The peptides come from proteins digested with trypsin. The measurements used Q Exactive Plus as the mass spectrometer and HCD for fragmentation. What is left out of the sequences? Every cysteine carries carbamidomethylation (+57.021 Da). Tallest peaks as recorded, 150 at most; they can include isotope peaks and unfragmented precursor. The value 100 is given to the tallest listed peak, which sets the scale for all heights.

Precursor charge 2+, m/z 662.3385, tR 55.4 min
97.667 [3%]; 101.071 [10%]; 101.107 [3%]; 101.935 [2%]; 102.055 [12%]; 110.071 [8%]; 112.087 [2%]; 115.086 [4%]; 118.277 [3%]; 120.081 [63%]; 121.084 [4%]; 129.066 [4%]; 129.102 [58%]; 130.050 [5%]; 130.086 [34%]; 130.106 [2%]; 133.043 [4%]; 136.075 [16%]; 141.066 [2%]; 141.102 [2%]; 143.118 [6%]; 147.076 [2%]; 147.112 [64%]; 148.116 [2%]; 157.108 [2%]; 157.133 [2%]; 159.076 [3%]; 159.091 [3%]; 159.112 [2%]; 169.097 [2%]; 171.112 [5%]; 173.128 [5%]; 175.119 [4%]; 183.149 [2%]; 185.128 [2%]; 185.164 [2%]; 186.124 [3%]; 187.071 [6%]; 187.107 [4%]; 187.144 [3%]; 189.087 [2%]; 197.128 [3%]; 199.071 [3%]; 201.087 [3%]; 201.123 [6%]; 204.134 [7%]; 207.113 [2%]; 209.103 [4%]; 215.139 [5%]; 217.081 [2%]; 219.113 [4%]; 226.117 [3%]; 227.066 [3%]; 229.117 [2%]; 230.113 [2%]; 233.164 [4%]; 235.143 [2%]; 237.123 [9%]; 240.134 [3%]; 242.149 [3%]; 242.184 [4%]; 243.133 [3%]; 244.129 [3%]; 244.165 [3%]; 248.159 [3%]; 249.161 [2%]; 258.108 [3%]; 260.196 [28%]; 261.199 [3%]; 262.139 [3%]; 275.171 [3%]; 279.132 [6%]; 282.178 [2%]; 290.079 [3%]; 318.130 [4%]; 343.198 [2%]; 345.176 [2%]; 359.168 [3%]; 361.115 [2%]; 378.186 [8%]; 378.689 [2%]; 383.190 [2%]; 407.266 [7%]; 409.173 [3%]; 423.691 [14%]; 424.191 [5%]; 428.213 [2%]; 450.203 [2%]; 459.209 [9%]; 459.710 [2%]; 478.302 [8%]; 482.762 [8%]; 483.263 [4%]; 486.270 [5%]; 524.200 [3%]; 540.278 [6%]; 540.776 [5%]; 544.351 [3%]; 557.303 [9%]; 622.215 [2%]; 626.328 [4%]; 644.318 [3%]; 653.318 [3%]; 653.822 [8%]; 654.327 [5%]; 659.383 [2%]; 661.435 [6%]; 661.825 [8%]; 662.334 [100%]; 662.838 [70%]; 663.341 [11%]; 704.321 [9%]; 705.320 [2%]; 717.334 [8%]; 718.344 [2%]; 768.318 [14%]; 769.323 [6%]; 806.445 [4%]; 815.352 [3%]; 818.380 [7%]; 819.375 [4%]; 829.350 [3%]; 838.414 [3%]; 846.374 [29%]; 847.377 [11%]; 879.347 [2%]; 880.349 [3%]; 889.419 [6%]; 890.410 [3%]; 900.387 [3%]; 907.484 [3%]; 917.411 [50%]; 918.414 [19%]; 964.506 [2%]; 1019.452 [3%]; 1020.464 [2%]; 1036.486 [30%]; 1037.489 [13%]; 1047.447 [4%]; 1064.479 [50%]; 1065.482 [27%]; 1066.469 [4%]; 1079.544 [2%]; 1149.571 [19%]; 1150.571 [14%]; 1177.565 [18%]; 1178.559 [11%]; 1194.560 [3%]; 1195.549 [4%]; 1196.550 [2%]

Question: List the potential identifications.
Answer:
* RLSEACEAFLK - 99%

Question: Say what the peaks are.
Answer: {"101.107": "immonium K", "102.055": "immonium E", "112.087": "immonium R-17", "120.081": "immonium F", "121.084": "immonium F isotope", "129.102": "y(1)-18", "130.086": "y(1)-17", "130.106": "y(1)-18 isotope", "133.043": "immonium C(cam)", "147.112": "y(1)", "148.116": "y(1) isotope", "173.128": "internal-LS-28", "189.087": "internal-SE-28", "199.071": "internal-SE-18", "201.087": "internal-EA", "201.123": "internal-LS", "217.081": "internal-SE", "219.113": "internal-AF", "242.184": "y(2)-18", "260.196": "y(2)", "261.199": "y(2) isotope", "290.079": "internal-CE", "359.168": "b(6)^2", "361.115": "internal-EAC", "407.266": "y(3)", "423.691": "b(7)^2", "424.191": "b(7)^2 isotope", "450.203": "b(8)-18^2", "459.209": "b(8)^2", "459.710": "b(8)^2 isotope", "478.302": "y(4)", "486.270": "b(4)", "540.278": "b(5)-17", "557.303": "b(5)", "653.822": "precursor-17^2", "654.327": "precursor-17^2 isotope", "662.334": "precursor^2", "662.838": "precursor^2 isotope", "663.341": "precursor^2 2nd isotope", "717.334": "b(6)", "718.344": "b(6) isotope", "818.380": "a(7)", "829.350": "b(7)-17", "838.414": "y(7)", "846.374": "b(7)", "847.377": "b(7) isotope", "889.419": "a(8)", "900.387": "b(8)-17", "917.411": "b(8)", "918.414": "b(8) isotope", "1036.486": "a(9)", "1037.489": "a(9) isotope", "1047.447": "b(9)-17", "1064.479": "b(9)", "1065.482": "b(9) isotope", "1149.571": "a(10)", "1150.571": "a(10) isotope", "1177.565": "b(10)", "1178.559": "b(10) isotope"}

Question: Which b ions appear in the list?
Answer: b4, b5, b6, b7, b8, b9 and b10.

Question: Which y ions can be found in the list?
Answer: y1, y2, y3, y4 and y7.

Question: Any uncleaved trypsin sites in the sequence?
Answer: 1 left uncut: after R1.